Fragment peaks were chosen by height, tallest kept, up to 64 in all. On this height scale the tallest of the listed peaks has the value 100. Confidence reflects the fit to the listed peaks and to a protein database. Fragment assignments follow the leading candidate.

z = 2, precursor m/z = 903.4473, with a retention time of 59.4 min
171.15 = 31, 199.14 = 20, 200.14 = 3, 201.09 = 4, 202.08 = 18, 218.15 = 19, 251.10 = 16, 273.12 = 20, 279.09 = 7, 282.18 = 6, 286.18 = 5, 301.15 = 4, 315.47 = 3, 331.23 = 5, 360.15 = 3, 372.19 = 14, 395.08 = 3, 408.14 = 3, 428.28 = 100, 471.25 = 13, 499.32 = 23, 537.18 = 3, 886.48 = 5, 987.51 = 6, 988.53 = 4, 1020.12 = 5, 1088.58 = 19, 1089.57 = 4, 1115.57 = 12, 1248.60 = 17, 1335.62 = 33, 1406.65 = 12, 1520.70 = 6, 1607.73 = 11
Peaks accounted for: 218.15 = y2; 331.23 = y3; 428.28 = y4; 499.32 = y5; 886.48 = y8; 987.51 = y9; 1088.58 = y10; 1248.60 = y11; 1335.62 = y12; 471.25 = b5; 200.14 = y2-H2O; 282.18 = b3-H2O; 202.08 = internal SN; 301.15 = internal VSN
Ranked matches:
1) LVSNGSC[+57.0215]TTNC[+57.0215]LAPLAK (0.99)
Modifications: carbamidomethylation on C7 and carbamidomethylation on C11
Calculated monoisotopic mass: 1804.8812 Da
Cleavages seen: 9 of 16
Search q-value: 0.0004
Order not fixed by the main ion series: L1-G5, N10-L12, A16-K17

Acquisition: The protease used was trypsin. What were the spectra measured on? Q Exactive.